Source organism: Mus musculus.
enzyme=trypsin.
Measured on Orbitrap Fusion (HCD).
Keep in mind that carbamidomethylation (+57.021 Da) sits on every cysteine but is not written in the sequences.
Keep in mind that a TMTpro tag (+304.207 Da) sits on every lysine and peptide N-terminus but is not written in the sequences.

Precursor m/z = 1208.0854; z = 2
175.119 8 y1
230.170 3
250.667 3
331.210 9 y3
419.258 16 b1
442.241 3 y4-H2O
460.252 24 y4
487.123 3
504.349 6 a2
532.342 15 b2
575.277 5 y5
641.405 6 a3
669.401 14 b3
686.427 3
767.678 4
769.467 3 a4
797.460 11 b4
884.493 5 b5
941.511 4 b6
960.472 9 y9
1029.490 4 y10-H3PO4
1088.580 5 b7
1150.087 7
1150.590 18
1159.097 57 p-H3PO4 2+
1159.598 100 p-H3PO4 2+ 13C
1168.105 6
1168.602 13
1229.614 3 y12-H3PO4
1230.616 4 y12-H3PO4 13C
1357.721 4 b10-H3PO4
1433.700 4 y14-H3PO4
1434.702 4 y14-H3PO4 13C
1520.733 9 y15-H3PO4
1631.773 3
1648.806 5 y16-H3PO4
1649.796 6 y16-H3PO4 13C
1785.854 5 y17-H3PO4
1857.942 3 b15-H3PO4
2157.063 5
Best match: NLHQSGFSLS[Phospho]GTQVDEGVR
Assignment confidence: 0.80
Runners-up: NLHQSGFS[Phospho]LSGTQVDEGVR (0.15)
The doubt is over which residue is modified.
Neutral mass: 2414.156 Da